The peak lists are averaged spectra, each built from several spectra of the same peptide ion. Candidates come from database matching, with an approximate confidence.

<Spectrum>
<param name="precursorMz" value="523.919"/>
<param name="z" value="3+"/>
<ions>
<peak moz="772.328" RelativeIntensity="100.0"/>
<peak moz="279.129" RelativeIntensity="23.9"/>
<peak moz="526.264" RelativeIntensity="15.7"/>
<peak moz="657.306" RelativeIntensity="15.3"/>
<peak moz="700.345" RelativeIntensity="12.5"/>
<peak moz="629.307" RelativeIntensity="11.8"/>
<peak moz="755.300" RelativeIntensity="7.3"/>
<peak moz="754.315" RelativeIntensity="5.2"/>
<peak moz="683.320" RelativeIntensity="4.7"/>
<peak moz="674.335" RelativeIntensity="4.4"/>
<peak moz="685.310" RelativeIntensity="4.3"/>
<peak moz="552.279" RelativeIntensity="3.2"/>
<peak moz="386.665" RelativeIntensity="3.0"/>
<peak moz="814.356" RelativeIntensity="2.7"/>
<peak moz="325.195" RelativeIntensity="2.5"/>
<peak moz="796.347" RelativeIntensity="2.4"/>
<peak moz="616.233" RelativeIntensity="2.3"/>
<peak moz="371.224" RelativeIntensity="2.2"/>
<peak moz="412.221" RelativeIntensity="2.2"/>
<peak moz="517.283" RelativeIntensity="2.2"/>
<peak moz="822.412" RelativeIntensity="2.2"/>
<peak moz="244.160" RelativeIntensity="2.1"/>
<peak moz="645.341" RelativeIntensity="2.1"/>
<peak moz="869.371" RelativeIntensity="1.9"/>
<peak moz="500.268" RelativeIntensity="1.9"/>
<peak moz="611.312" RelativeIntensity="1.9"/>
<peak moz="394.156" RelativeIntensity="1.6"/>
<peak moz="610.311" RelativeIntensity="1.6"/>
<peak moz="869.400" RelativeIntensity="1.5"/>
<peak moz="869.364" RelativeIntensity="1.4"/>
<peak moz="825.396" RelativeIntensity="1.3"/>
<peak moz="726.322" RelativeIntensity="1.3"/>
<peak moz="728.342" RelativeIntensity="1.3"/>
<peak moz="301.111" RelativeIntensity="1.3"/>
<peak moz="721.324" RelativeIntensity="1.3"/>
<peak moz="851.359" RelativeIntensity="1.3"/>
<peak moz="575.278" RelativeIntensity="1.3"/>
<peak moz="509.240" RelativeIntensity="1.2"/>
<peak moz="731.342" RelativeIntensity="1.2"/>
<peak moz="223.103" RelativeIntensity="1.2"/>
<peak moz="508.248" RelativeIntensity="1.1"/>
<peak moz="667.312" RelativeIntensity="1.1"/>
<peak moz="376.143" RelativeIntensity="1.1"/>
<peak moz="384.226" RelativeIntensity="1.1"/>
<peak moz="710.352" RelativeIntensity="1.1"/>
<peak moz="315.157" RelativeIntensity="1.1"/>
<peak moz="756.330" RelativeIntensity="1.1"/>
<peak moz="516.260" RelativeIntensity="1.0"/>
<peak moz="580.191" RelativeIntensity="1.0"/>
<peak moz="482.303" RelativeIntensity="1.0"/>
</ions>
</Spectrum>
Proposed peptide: KELEQQEYYDPK
Assignment confidence: very likely
PTMs: none
Theoretical neutral mass: 1568.7359 Da
Explained intensity: 7%
Explained peaks:
* 244.160 = y2
* 371.224 = b3
* 500.268 = b4
* 610.311 = b5-H2O
* 667.312 = y5-H2O
* 685.310 = y5
* 721.324 = y11++
* 796.347 = y6-H2O
* 814.356 = y6

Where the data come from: The sample comes from Zea mays. MS/MS fragmentation: CID.